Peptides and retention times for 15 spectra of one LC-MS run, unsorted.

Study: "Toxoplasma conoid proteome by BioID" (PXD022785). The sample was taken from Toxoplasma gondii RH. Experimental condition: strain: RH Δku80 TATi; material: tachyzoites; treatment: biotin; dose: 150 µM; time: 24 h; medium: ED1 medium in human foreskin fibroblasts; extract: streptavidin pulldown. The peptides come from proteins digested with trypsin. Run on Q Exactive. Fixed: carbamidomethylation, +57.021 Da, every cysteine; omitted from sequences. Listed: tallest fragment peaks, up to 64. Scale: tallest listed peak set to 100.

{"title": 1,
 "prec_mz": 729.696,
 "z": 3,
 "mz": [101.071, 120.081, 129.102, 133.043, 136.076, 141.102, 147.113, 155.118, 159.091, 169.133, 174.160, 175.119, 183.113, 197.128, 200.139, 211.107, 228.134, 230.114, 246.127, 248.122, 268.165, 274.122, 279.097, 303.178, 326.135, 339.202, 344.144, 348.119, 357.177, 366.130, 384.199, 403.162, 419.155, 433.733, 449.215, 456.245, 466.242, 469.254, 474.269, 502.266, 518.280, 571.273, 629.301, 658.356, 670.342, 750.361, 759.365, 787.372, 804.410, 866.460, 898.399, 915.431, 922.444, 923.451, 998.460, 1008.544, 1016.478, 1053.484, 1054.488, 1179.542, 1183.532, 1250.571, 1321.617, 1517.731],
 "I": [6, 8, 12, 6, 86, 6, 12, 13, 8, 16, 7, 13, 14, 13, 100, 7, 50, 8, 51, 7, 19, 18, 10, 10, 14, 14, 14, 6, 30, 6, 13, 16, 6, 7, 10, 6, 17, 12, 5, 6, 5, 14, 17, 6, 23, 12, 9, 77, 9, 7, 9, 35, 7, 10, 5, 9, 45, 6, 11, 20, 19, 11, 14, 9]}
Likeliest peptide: NIEVDVPVAAYTQGTYYQR
Assignment confidence: 99%
Explained peaks:
y1 175.119
y2 303.178
y3 466.242
y4 629.301
y6 787.372
y7 915.431
y8 1016.478
y9 1179.542
y10 1250.571
y11 1321.617
y13 1517.731
y13++ 759.365
b2 228.134
b3 357.177
b4 456.245
b5 571.273
b6 670.342
b8 866.460
b10 1008.544
y3-NH3 449.215
y7-NH3 898.399
y8-H2O 998.460
b2-NH3 211.107
b7-NH3 750.361
a2 200.139
int. VP-CO 169.133
int. VP 197.128
int. TQ 230.114
int. PVA 268.165
int. EVD-H2O 326.135
int. PVAA 339.202
int. EVD 344.144
int. PVAAY 502.266
immonium Q 101.071
immonium Y 136.076
Eluted at 36.0 min

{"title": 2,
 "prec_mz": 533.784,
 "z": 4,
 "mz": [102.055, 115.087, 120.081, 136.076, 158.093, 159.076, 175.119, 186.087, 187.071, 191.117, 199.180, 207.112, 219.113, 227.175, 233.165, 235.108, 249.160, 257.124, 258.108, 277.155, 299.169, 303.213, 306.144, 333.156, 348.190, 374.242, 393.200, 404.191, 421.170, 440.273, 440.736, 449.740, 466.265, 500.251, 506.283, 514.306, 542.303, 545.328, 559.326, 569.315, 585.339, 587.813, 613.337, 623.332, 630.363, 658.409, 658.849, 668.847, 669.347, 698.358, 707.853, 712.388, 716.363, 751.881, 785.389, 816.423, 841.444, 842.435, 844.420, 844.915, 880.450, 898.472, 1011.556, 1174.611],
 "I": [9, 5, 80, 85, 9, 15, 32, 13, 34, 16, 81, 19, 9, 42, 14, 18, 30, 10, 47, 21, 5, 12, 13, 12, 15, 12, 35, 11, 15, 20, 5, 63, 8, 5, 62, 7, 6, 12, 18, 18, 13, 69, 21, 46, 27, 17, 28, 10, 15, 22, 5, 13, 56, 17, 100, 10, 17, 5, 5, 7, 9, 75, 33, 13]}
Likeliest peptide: LLFANAADAAYLLSEEHKR
Assignment confidence: 99%
Explained peaks:
y1 175.119
y2 303.213
y3 440.273
y4 569.315
y5 698.358
y6 785.389
y6++ 393.200
y7 898.472
y7++ 449.740
y8 1011.556
y8++ 506.283
y9 1174.611
y9++ 587.813
y10++ 623.332
y11++ 658.849
y12++ 716.363
y13++ 751.881
y15++ 844.420
b2 227.175
b3 374.242
b5 559.326
b6 630.363
b8 816.423
y1-NH3 158.093
y7-H2O++ 440.736
y12-NH3++ 707.853
b5-NH3 542.303
b6-NH3 613.337
a2 199.180
int. AD-CO 159.076
int. AN 186.087
int. AD 187.071
int. FA-CO 191.117
int. AY-CO 207.112
int. FA 219.113
int. AY 235.108
int. YL-CO 249.160
int. ANA 257.124
int. AAD 258.108
int. YL 277.155
int. AAY 306.144
int. FAN 333.156
int. AYL 348.190
int. FANA 404.191
int. DAAY 421.170
immonium E 102.055
immonium F 120.081
immonium Y 136.076
y15++ isotope 844.915
Eluted at 34.5 min

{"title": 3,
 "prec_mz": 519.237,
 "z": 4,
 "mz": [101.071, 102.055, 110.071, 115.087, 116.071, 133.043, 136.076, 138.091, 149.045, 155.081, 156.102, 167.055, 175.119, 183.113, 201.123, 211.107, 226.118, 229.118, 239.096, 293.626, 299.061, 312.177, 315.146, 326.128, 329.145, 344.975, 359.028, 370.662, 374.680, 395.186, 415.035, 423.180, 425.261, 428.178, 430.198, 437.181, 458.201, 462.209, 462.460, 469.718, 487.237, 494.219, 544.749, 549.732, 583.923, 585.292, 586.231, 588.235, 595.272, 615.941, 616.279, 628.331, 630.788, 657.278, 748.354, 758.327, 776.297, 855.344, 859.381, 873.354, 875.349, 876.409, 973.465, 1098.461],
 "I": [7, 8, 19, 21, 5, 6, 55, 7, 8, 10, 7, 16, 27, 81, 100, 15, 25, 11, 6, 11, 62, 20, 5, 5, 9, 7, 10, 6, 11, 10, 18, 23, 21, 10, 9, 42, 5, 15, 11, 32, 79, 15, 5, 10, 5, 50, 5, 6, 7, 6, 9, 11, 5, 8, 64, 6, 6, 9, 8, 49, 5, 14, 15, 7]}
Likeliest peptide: EVPGMHYATDPQYCLHR
Assignment confidence: 99%
Explained peaks:
y1 175.119
y2 312.177
y3 425.261
y4 585.292
y5 748.354
y5++ 374.680
y6 876.409
y7 973.465
y7++ 487.237
y8++ 544.749
y9++ 595.272
y10++ 630.788
y15+++ 615.941
y15++++ 462.209
b2 229.118
y6-NH3 859.381
y6-NH3++ 430.198
b2-H2O 211.107
a1 102.055
a2 201.123
int. PG 155.081
int. PQ 226.118
int. GMH 326.128
int. PGMH 423.180
int. YCL 437.181
int. PGMHYA 657.278
immonium Q 101.071
immonium H 110.071
immonium C(cam) 133.043
immonium Y 136.076
y15++++ isotope 462.460
y15+++ isotope 616.279
Eluted at 28.0 min

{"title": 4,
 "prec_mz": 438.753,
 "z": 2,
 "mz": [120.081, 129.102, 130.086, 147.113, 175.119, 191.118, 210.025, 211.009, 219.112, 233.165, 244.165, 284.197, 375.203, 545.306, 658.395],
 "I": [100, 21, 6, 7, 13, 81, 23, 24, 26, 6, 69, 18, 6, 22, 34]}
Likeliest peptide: AFLGLMPK
Assignment confidence: 99%
Explained peaks:
y1 147.113
y2 244.165
y3 375.203
y5 545.306
y6 658.395
b2 219.112
y1-H2O 129.102
y1-NH3 130.086
a2 191.118
int. LGL 284.197
immonium F 120.081
Eluted at 34.5 min

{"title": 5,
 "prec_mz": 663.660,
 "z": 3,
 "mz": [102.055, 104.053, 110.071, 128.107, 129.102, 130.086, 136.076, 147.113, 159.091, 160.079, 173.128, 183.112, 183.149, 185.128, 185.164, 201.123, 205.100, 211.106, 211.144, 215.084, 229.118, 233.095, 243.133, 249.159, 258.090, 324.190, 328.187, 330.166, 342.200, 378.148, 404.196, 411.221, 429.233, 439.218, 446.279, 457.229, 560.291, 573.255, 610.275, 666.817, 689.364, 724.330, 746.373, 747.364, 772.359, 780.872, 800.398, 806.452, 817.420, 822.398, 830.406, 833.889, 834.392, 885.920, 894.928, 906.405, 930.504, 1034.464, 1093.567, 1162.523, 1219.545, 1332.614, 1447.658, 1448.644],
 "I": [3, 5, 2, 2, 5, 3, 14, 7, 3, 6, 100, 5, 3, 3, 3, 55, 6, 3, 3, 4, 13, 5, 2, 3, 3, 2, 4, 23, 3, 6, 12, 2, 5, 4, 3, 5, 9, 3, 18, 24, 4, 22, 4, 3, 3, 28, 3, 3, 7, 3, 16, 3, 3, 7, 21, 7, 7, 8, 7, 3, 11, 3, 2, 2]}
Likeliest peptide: SLEVLDIGQQCWRPCK
Assignment confidence: 99%
Explained peaks:
y1 147.113
y3 404.196
y4 560.291
y5 746.373
y6 906.405
y7 1034.464
y8 1162.523
y9 1219.545
y9++ 610.275
y10++ 666.817
y11 1447.658
y11++ 724.330
y12++ 780.872
y13++ 830.406
y14++ 894.928
b2 201.123
b3 330.166
b4 429.233
y1-H2O 129.102
y1-NH3 130.086
y8-NH3++ 573.255
y12-NH3++ 772.359
y14-H2O++ 885.920
b2-H2O 183.112
b4-H2O 411.221
a2 173.128
int. EV-H2O 211.106
int. EV 229.118
int. LE 243.133
int. PC 258.090
int. LEV-H2O 324.190
int. VLD 328.187
int. LEV 342.200
int. EVLD 457.229
immonium E 102.055
immonium W 159.091
Eluted at 34.2 min

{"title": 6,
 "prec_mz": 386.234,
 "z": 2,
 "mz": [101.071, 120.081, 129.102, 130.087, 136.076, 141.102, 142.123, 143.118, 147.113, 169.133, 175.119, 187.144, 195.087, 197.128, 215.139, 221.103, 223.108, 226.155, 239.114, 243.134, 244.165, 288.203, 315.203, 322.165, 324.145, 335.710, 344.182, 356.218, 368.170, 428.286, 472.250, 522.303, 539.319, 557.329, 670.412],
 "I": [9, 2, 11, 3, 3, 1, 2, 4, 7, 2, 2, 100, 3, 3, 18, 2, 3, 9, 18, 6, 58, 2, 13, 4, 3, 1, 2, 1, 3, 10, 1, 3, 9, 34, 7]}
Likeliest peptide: TLELAPK
Assignment confidence: 99%
Explained peaks:
y1 147.113
y2 244.165
y3 315.203
y4 428.286
y5 557.329
y6 670.412
y6++ 335.710
b2 215.139
b3 344.182
y1-H2O 129.102
y1-NH3 130.087
y2-H2O 226.155
y5-H2O 539.319
b2-H2O 197.128
a2 187.144
int. LE 243.134
int. LEL 356.218
Eluted at 25.9 min

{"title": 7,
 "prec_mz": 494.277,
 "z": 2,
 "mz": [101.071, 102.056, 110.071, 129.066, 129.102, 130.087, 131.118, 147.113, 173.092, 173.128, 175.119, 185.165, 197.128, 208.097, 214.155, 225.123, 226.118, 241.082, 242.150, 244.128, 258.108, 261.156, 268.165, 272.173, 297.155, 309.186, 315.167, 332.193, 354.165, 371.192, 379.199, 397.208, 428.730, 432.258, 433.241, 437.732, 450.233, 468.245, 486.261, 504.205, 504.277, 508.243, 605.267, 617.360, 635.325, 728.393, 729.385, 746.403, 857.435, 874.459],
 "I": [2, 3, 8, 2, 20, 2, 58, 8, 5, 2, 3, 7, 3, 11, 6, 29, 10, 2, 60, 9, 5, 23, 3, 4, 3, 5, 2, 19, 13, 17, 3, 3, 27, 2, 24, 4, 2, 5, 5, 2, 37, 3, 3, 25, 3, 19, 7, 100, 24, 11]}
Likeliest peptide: LQELATANK
Assignment confidence: 99%
Explained peaks:
y1 147.113
y2 261.156
y3 332.193
y4 433.241
y5 504.277
y6 617.360
y6++ 309.186
y7 746.403
y8 874.459
y8++ 437.732
b2 242.150
b3 371.192
y1-H2O 129.102
y1-NH3 130.087
y2-NH3 244.128
y3-NH3 315.167
y5-H2O 486.261
y7-H2O 728.393
y8-NH3 857.435
y8-H2O++ 428.730
b2-NH3 225.123
b3-NH3 354.165
a2 214.155
int. AT 173.092
int. QE 258.108
immonium Q 101.071
immonium E 102.056
Eluted at 22.7 min

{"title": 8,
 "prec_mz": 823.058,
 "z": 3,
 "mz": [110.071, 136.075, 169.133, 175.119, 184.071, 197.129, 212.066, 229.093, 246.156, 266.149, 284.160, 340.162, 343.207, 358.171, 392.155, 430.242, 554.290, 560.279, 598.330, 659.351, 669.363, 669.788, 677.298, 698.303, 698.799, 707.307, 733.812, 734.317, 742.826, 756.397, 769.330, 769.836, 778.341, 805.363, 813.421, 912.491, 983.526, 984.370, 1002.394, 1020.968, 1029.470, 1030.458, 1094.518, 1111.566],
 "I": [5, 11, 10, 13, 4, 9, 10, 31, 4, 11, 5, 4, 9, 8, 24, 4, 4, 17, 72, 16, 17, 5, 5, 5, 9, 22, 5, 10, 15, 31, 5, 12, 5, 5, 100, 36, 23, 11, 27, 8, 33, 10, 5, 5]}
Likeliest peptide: SDQHSSGAMTPVSAGAAVGSAPASPAR
Assignment confidence: 99%
Explained peaks:
y1 175.119
y2 246.156
y3 343.207
y4 430.242
y6 598.330
y7 669.363
y8 756.397
y9 813.421
y10 912.491
y11 983.526
b10 1002.394
b15++ 707.307
b16++ 742.826
b17++ 778.341
b14-H2O++ 669.788
b15-H2O++ 698.303
b15-NH3++ 698.799
b16-H2O++ 733.812
b16-NH3++ 734.317
b17-H2O++ 769.330
b17-NH3++ 769.836
int. PV-CO 169.133
int. PV 197.129
int. PVS-H2O 266.149
int. PVS 284.160
immonium H 110.071
Eluted at 27.1 min

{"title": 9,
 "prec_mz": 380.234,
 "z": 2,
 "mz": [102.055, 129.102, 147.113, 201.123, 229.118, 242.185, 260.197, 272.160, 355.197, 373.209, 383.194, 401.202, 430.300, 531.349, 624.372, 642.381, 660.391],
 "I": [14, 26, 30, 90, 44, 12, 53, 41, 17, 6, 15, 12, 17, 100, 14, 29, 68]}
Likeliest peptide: VETGILK
Assignment confidence: 98%
Explained peaks:
y1 147.113
y2 260.197
y4 430.300
y5 531.349
y6 660.391
b2 229.118
y1-H2O 129.102
y2-H2O 242.185
y6-H2O 642.381
a2 201.123
int. TGI 272.160
int. ETGI 401.202
immonium E 102.055
Eluted at 25.0 min

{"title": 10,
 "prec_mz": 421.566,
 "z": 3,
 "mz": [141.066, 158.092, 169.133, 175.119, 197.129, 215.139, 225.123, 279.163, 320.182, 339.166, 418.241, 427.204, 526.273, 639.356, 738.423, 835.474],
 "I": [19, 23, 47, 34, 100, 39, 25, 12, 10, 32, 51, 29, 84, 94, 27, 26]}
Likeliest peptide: ELNAPVIVHDR
Assignment confidence: 99%
Explained peaks:
y1 175.119
y3 427.204
y4 526.273
y5 639.356
y5++ 320.182
y6 738.423
y7 835.474
y7++ 418.241
y1-NH3 158.092
b2-H2O 225.123
b3-H2O 339.166
a2 215.139
int. PV-CO 169.133
int. PV 197.129
Eluted at 26.2 min

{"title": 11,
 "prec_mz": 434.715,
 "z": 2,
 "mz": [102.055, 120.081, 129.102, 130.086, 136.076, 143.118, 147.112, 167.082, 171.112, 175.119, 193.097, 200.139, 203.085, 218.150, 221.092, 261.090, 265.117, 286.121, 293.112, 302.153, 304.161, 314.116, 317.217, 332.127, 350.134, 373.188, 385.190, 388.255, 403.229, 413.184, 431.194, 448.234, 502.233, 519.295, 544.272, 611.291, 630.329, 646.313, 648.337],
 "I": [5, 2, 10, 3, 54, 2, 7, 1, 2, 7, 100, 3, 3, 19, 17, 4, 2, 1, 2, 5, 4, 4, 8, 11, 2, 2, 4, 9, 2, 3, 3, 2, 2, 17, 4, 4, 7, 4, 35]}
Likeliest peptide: GYEMAVAK
Assignment confidence: 99%
Explained peaks:
y1 147.112
y2 218.150
y3 317.217
y4 388.255
y5 519.295
y6 648.337
b2 221.092
b3 350.134
y1-H2O 129.102
y1-NH3 130.086
y2-H2O 200.139
y6-H2O 630.329
b3-H2O 332.127
a2 193.097
int. AV-CO 143.118
int. AV 171.112
int. MA 203.085
int. EM 261.090
int. YE-CO 265.117
int. YE 293.112
int. MAV 302.153
int. MAVA 373.188
int. EMAV 431.194
immonium E 102.055
immonium Y 136.076
Eluted at 24.6 min

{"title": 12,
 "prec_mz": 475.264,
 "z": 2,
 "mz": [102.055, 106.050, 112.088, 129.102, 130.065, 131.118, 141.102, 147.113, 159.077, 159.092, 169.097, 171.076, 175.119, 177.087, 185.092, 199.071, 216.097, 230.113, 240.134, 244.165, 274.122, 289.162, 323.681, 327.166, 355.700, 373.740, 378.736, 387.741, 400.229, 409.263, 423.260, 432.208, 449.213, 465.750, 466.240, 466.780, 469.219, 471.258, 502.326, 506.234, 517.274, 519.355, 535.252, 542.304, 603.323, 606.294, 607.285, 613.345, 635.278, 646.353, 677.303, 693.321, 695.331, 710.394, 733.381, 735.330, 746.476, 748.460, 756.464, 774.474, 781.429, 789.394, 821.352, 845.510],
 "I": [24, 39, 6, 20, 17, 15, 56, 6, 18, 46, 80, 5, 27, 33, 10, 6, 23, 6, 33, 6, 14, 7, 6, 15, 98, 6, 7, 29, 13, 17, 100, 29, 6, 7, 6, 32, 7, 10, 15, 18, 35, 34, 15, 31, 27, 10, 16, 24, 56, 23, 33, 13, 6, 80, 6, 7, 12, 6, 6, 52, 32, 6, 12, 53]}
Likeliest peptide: APAPAAAPQR
Assignment confidence: 99%
Explained peaks:
y1 175.119
y3 400.229
y5 542.304
y6 613.345
y7 710.394
y7++ 355.700
y8 781.429
b2 169.097
b3 240.134
a2 141.102
immonium R-NH3 112.088
Eluted at 19.9 min

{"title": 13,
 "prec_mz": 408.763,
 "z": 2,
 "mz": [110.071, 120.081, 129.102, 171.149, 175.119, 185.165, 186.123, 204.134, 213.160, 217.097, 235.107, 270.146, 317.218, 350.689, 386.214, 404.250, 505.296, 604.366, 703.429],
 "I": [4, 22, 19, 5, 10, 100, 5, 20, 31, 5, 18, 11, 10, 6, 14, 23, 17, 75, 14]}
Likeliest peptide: LVVTSLGK
Assignment confidence: 99%
Explained peaks:
y2 204.134
y3 317.218
y4 404.250
y5 505.296
y6 604.366
y7 703.429
b2 213.160
y1-H2O 129.102
y2-H2O 186.123
a2 185.165
Eluted at 27.4 min

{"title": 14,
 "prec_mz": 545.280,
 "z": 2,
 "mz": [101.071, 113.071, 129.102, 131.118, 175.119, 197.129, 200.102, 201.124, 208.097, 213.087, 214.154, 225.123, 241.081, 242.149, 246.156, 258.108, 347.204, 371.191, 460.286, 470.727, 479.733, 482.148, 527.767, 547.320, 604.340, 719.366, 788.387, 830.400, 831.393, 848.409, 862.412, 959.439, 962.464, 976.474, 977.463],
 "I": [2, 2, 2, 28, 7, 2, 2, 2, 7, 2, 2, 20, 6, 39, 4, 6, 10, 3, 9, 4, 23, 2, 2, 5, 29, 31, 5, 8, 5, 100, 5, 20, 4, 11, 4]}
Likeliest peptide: IQEDGSLTAR
Assignment confidence: 99%
Explained peaks:
y1 175.119
y2 246.156
y3 347.204
y4 460.286
y5 547.320
y6 604.340
y7 719.366
y8 848.409
y9 976.474
b2 242.149
b3 371.191
y8-H2O 830.400
y9-NH3 959.439
y9-H2O++ 479.733
b2-NH3 225.123
a2 214.154
int. SL 201.124
int. QE 258.108
immonium Q 101.071
Eluted at 23.4 min

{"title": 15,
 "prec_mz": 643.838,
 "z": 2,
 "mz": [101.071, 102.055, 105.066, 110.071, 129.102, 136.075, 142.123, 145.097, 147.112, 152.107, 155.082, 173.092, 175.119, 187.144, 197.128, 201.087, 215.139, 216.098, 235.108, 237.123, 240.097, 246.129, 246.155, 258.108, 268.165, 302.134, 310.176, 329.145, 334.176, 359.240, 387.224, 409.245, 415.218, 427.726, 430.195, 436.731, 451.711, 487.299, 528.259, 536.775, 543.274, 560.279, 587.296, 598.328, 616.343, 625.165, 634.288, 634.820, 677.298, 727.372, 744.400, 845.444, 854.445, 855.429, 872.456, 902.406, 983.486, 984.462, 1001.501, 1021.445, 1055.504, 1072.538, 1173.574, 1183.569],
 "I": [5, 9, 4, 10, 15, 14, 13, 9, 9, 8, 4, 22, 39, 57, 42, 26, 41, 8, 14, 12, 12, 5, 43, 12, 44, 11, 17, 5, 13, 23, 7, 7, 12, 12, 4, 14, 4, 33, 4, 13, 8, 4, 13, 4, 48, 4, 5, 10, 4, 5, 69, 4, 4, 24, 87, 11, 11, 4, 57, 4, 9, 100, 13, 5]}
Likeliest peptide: LTAEQQEQLAR
Assignment confidence: 99%
Explained peaks:
y1 175.119
y2 246.155
y3 359.240
y4 487.299
y5 616.343
y6 744.400
y7 872.456
y7++ 436.731
y8 1001.501
y9 1072.538
y9++ 536.775
y10++ 587.296
b2 215.139
b4 415.218
b5 543.274
y5-H2O 598.328
y6-NH3 727.372
y7-H2O 854.445
y7-NH3 855.429
y7-H2O++ 427.726
y8-H2O 983.486
y9-NH3 1055.504
y9-NH3++ 528.259
b2-H2O 197.128
b3-H2O 268.165
a2 187.144
a4 387.224
int. TA-CO 145.097
int. TA-H2O 155.082
int. TA 173.092
int. AE 201.087
int. EQ-H2O 240.097
int. EQ 258.108
int. TAE 302.134
int. AEQ 329.145
int. TAEQ 430.195
immonium Q 101.071
immonium E 102.055
Eluted at 23.7 min